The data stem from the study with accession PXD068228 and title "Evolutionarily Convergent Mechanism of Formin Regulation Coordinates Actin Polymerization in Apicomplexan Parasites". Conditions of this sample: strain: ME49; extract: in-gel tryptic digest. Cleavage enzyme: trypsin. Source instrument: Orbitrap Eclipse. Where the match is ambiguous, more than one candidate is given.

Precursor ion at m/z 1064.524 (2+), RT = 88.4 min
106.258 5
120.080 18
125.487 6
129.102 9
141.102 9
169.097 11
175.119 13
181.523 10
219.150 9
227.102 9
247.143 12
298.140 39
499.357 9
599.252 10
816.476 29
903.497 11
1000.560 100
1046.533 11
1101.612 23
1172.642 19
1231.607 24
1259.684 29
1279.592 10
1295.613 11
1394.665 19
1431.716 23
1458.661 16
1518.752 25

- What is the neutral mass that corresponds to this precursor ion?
  That works out to 2127.033 Da: (m/z − 1.00728) × 2.

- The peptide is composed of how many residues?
  Number of residues: 20.

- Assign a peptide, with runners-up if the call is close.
  VFTDFSGDSATPSPGVFLQR (confident)

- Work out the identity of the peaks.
  175.119 y1; 816.476 y7; 903.497 y8; 1000.560 y9; 1101.612 y10; 1172.642 y11; 1259.684 y12; 1431.716 y14; 1518.752 y15; 247.143 b2; 219.150 a2; 120.080 F immonium

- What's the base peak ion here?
  m/z 1000.560 = y9; the last 9 residues (PSPGVFLQR), charge 1+.

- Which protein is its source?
  WD domain, G-beta repeat-containing protein (TGME49_315140, A0A125YYT5), residues 1350 to 1369.